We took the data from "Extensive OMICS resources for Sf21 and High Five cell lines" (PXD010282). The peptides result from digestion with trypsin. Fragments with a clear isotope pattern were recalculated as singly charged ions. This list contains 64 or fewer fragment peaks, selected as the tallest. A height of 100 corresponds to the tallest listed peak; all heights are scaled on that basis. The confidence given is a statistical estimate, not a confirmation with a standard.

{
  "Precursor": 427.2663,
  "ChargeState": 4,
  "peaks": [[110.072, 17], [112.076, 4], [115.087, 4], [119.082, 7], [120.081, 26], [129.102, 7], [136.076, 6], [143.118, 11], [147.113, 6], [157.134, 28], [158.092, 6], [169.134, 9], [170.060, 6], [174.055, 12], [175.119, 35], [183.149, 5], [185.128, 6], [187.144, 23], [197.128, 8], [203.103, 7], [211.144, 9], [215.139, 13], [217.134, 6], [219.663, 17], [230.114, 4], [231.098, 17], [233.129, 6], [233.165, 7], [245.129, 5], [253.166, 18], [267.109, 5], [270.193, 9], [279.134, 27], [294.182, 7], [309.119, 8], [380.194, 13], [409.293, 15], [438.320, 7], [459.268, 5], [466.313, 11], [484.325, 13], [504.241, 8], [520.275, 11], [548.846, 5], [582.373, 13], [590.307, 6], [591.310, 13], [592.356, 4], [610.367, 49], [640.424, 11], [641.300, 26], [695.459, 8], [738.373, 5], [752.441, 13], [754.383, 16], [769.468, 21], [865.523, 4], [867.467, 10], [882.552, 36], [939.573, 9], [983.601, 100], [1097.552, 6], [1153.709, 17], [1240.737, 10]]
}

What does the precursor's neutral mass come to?
1705.036 Da, from (m/z − 1.00728) × 4.

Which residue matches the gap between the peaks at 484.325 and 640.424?
The spacing comes out at 156.099. That corresponds to arginine (R), residue mass 156.101.

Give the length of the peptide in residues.
The peptide has 15 residues.

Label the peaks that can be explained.
m/z 983.601: y8
m/z 610.367: b6
m/z 882.552: y7
m/z 175.119: y1
m/z 187.144: internal IT-28
m/z 769.468: y6
m/z 253.166: b2-17
m/z 1153.709: y10
m/z 215.139: internal IT
m/z 582.373: a6
m/z 752.441: y6-17
m/z 484.325: y4
m/z 466.313: b4
m/z 640.424: y5
m/z 1240.737: y11
m/z 270.193: b2
m/z 169.134: internal PV-28
m/z 197.128: internal PV
m/z 438.320: a4
m/z 158.092: y1-17
m/z 548.846: y9^2+
m/z 592.356: b6-18
m/z 865.523: y7-17

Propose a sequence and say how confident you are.
#1 IRPVSGITLERPVLR (prob. 99%)

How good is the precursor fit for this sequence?
The expected m/z is 427.2663, making the error -0.1 ppm.

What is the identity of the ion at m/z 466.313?
That peak, m/z 466.313, is b4: the first 4 residues (IRPV), charge 1+.

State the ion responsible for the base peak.
m/z 983.601 is assigned as y8, that is, the last 8 residues (TLERPVLR), charge 1+.